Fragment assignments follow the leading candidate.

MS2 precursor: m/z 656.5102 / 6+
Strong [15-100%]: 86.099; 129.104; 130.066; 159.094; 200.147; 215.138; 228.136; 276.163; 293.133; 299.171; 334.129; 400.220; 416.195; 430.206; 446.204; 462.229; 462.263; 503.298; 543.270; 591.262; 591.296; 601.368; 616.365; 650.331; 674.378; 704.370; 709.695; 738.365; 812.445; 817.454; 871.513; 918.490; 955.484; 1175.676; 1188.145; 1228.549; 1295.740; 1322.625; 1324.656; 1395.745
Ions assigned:
ion	m/z
imm. L/I	86.099
imm. W	159.094
b2	228.136
y2	276.163
internal-NLA	299.171
y7-H2O^2+	400.220
y4	462.229
internal-LFNK	503.298
y5	591.262
y6	704.370
y7	817.454
y8	918.490
First choice: LNLAFVANLFNKYPALTKPENQDIDWTLLEGETR [tentative]

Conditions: The specimen is from Homo sapiens. Sample details: material: induced pluripotent stem cells; strain: 32R1-P32. enzyme=trypsin. Spectrometer: TripleTOF 5600.